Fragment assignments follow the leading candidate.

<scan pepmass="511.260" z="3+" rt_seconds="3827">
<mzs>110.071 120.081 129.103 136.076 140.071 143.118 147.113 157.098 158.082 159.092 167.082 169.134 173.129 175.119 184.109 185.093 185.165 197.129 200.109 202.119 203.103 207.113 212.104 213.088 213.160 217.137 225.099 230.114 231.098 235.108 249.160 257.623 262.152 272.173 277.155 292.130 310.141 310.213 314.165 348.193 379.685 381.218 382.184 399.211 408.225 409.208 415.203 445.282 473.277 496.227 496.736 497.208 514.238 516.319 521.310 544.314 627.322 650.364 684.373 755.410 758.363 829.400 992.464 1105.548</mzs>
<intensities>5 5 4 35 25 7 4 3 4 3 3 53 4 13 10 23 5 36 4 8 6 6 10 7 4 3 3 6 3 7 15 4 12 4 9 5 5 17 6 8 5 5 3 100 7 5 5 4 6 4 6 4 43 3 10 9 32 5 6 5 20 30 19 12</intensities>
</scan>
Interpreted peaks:
- y1 +R, 175.119
- y2 +S, 262.152
- y3 +H, 399.211
- y3 2+, 200.109
- y4 +D, 514.238
- y4 2+, 257.623
- y5 +L, 627.322
- y5 2+, 314.165
- y6 +M, 758.363
- y6 2+, 379.685
- y7 +A, 829.400
- y7 2+, 415.203
- y8 +Y, 992.464
- y8 2+, 496.736
- y9 +L, 1105.548
- b2 +QT, 230.114
- y3-NH3, 382.184
- y4-H2O, 496.227
- y4-NH3, 497.208
- b2-H2O, 212.104
- b2-NH3, 213.088
- b3-NH3, 310.141
- b4-H2O, 408.225
- b4-NH3, 409.208
- b5-H2O, 521.310
- b6-H2O, 684.373
- b7-H2O, 755.410
- a2, 202.119
- PV-CO internal, 169.134
- VL-CO internal, 185.165
- PV internal, 197.129
- YA-CO internal, 207.113
- VL internal, 213.160
- HS internal, 225.099
- YA internal, 235.108
- LY-CO internal, 249.160
- LY internal, 277.155
- PVL internal, 310.213
- LYA internal, 348.193
- PVLY internal, 473.277
- PVLYA internal, 544.314
- imm H, 110.071
- imm Y, 136.076
Match: QTPVLYAMLDHSR isolated at M+1
Certainty: fairly high, 90%
Mods: none | Formula: C67H107N19O20S | Residues whose order the peaks leave open: Q1-T2, P3-V4

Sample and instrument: Derived from Homo sapiens. Experimental condition: clinical group: histologically normal; time: adult; material: spinal cord; extract: SDS-PAGE gel protein fractionation; method: gel fractionation, LTQ Orbitrap Elite; fraction: 17. Protease: trypsin. MS2 fragmentation method: HCD.